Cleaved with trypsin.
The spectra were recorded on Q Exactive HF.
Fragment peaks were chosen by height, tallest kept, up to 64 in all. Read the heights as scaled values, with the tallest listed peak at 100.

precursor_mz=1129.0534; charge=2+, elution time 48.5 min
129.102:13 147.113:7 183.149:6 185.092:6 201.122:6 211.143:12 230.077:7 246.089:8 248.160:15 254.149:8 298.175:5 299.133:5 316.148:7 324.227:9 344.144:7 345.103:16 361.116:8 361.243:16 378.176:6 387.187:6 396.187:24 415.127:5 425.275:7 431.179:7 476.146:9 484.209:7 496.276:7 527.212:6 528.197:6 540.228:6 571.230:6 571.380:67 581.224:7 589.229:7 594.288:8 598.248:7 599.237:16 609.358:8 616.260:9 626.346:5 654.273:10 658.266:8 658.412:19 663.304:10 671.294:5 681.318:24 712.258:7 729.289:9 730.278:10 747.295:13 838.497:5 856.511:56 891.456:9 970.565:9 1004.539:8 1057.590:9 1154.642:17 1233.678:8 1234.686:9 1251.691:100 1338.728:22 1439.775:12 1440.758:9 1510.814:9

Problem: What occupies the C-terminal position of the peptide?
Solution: K = lysine.

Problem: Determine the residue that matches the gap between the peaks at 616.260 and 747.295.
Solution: The observed gap, 131.035, agrees with the residue mass of methionine (M), 131.040.

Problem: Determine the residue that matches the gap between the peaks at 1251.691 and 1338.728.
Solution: For a gap of 87.037, the match is serine (S), with residue mass 87.032.

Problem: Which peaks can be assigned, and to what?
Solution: 147.11 is y(1), 248.16 is y(2), 361.24 is y(3), 571.38 is y(5), 658.41 is y(6), 856.51 is y(8), 970.57 is y(9), 1057.59 is y(10), 1154.64 is y(11), 1251.69 is y(12), 626.35 is y(12) 2+, 1338.73 is y(13), 1439.78 is y(14), 1510.81 is y(15), 387.19 is b(4), 616.26 is b(6), 747.30 is b(7), 129.10 is y(1)-H2O, 838.50 is y(8)-H2O, 1233.68 is y(12)-H2O, 254.15 is b(3)-H2O, 484.21 is b(5)-H2O, 598.25 is b(6)-H2O, 599.24 is b(6)-NH3, 729.29 is b(7)-H2O, 730.28 is b(7)-NH3, 183.15 is internal-PL-CO, 185.09 is internal-SP, 201.12 is internal-SL, 211.14 is internal-PL, 230.08 is internal-DN, 246.09 is internal-NM, 298.18 is internal-SPL, 299.13 is internal-PSN, 316.15 is internal-SLD, 324.23 is internal-PLL, 344.14 is internal-LDD, 345.10 is internal-DDN, 361.12 is internal-DNM, 396.19 is internal-PPSN, 425.28 is internal-PLLT, 431.18 is internal-SLDD, 476.15 is internal-DDNM, 496.28 is internal-PTSPL, 594.29 is internal-PPSNPT, 609.36 is internal-PTSPLL, 1234.69 is y(12)-H2O isotope

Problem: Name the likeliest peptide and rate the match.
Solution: ASLDDNMATSPPSNPTSPLLTK
Match probability: 99%